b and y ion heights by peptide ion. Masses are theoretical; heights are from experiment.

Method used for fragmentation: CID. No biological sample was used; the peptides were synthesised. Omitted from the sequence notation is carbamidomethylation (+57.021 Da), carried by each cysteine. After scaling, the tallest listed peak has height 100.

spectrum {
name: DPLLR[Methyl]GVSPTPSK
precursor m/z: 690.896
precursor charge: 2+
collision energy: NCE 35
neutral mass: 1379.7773
mz	Int.	Annotation
331.20	8	y3+
529.30	2	y5+
584.86	3	y11++
609.37	1	b5+
616.33	3	y6+
633.38	100	y12++
765.46	2	b7+
772.42	1	y8+
852.49	4	b8+
1050.59	10	b10+
}

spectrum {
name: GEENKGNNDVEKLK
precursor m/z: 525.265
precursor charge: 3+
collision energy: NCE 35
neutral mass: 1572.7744
mz	Int.	Annotation
187.07	20	b2+
260.20	5	y2+
308.71	8	y5++
316.11	5	b3+
366.22	6	y6++
388.29	7	y3+
422.18	2	b8++
423.24	8	y7++
430.16	2	b4+
480.26	19	y8++
508.77	59	y9++
517.33	31	y4+
558.25	14	b5+
572.82	4	y10++
593.75	2	b11++
615.27	5	b6+
616.40	29	y5+
629.84	71	y11++
657.80	6	b12++
694.36	100	y12++
714.34	14	b13++
729.32	11	b7+
731.43	16	y6+
758.88	6	y13++
845.47	2	y7+
958.39	5	b9+
1016.54	2	y9+
}

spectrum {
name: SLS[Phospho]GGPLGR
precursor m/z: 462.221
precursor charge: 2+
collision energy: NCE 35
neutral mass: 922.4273
mz	Int.	Annotation
175.12	6	y1+
201.12	49	b2+
221.64	9	y4++
232.14	28	y2+
345.22	3	y3+
362.16	4	y7++
368.12	16	b3+
418.70	7	y8++
425.14	4	b4+
442.28	28	y4+
482.16	4	b5+
499.30	14	y5+
556.32	35	y6+
579.22	2	b6+
692.30	3	b7+
723.32	100	y7+
749.32	2	b8+
}

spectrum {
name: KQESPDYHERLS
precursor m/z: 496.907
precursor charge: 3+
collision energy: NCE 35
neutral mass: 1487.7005
mz	Int.	Annotation
257.16	1	b2+
321.17	12	y5++
375.24	4	y3+
386.20	2	b3+
402.70	100	y6++
424.69	4	b7++
460.22	5	y7++
473.24	6	b4+
504.28	14	y4+
508.74	5	y8++
552.26	9	y9++
557.74	3	b9++
570.29	2	b5+
616.78	11	y10++
635.79	2	b10++
641.34	6	y5+
680.81	23	y11++
685.32	31	b6+
692.34	11	b11++
804.40	2	y6+
848.38	3	b7+
}

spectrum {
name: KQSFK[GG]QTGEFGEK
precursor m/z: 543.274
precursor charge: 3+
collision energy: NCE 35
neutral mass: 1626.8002
mz	Int.	Annotation
240.63	9	y4++
257.16	11	b2+
276.16	2	y2+
333.18	13	y3+
333.66	2	y6++
344.19	12	b3+
367.20	31	b5++
384.18	7	y7++
431.23	39	b6++
448.21	11	y8++
480.25	28	y4+
481.76	45	b7++
491.26	32	b4+
510.27	10	b8++
569.28	27	y9++
574.79	10	b9++
609.29	15	y5+
642.81	15	y10++
648.32	10	b10++
666.31	100	y6+
676.83	6	b11++
686.33	30	y11++
733.40	45	b5+
741.35	20	b12++
750.36	34	y12++
767.36	92	y7+
861.46	5	b6+
895.42	23	y8+
}

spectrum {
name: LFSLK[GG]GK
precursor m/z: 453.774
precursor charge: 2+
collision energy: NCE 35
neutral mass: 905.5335
mz	Int.	Annotation
204.13	5	y2+
261.16	29	b2+
323.70	1	y5++
348.19	5	b3+
397.23	6	y6++
446.27	12	y3+
559.36	8	y4+
646.39	100	y5+
703.41	7	b5+
760.44	1	b6+
793.46	6	y6+
}

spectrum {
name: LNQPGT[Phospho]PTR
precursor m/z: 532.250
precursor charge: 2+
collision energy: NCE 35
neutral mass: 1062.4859
mz	Int.	Annotation
175.12	4	y1+
228.13	15	b2+
276.17	3	y2+
277.62	3	y4++
306.13	2	y5++
354.66	6	y6++
356.19	35	b3+
373.22	20	y3+
418.69	23	y7++
453.25	6	b4+
475.71	15	y8++
510.27	37	b5+
554.23	3	y4+
611.25	11	y5+
691.28	5	b6+
708.31	100	y6+
788.33	4	b7+
836.37	8	y7+
889.38	3	b8+
}

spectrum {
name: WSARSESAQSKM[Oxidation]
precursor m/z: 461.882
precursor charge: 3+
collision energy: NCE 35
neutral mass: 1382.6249
mz	Int.	Annotation
166.05	11	y1+
255.12	9	y4++
274.12	7	b2+
290.64	12	y5++
294.15	4	y2+
334.16	11	y6++
345.16	5	b3+
359.17	9	b6++
381.18	36	y3+
398.68	4	y7++
402.69	16	b7++
438.20	20	b8++
442.19	79	y8++
501.26	7	b4+
502.23	11	b9++
509.24	43	y4+
520.25	5	y9++
545.75	7	b10++
555.76	75	y10++
580.28	25	y5+
588.29	11	b5+
599.28	100	y11++
609.80	20	b11++
667.31	12	y6+
717.33	5	b6+
804.36	4	b7+
875.40	4	b8+
}

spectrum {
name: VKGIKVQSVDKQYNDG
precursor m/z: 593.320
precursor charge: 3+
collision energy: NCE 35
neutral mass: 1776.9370
mz	Int.	Annotation
228.17	4	b2+
398.28	2	b4+
420.77	1	b8++
468.17	2	y4+
469.71	1	y8++
470.30	4	b9++
513.23	1	y9++
526.37	3	b5+
527.82	5	b10++
577.26	2	y10++
655.89	2	b12++
690.84	4	y12++
724.33	3	y6+
737.42	7	b13++
747.38	3	y13++
753.50	1	b7+
775.89	100	y14++
794.45	13	b14++
839.35	9	y7+
840.53	4	b8+
938.42	1	y8+
939.60	2	b9+
1025.45	2	y9+
}

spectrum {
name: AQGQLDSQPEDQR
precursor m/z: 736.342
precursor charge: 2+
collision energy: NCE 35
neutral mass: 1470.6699
mz	Int.	Annotation
303.18	17	y2+
385.18	3	b4+
418.20	5	y3+
498.27	5	b5+
547.25	2	y4+
613.29	10	b6+
636.79	22	y11++
644.30	100	y5+
700.33	8	b7+
772.36	9	y6+
828.38	39	b8+
859.39	19	y7+
974.42	25	y8+
1054.48	3	b10+
1087.50	15	y9+
1169.51	17	b11+
1215.56	2	y10+
1272.58	12	y11+
1297.57	2	b12+
}

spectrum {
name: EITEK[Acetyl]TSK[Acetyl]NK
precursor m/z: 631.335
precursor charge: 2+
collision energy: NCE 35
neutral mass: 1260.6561
mz	Int.	Annotation
243.13	23	b2+
261.16	19	y2+
310.17	2	y5++
344.18	5	b3+
372.69	2	b6++
395.23	4	y6++
416.21	1	b7++
431.26	21	y3+
459.75	13	y7++
473.22	11	b4+
501.26	18	b8++
510.27	100	y8++
518.29	66	y4+
558.28	6	b9++
566.81	7	y9++
619.34	98	y5+
643.33	12	b5+
744.38	14	b6+
789.45	55	y6+
831.41	6	b7+
918.49	22	y7+
1001.51	19	b8+
1019.54	40	y8+
1115.56	12	b9+
1132.62	3	y9+
}

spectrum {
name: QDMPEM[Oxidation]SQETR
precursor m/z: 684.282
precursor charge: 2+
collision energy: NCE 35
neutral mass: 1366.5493
mz	Int.	Annotation
244.09	6	b2+
276.17	7	y2+
375.13	14	b3+
405.21	9	y3+
497.22	100	y8++
533.27	4	y4+
562.74	19	y9++
620.30	17	y5+
767.34	9	y6+
896.38	3	y7+
993.43	48	y8+
1092.40	3	b9+
1124.47	7	y9+
}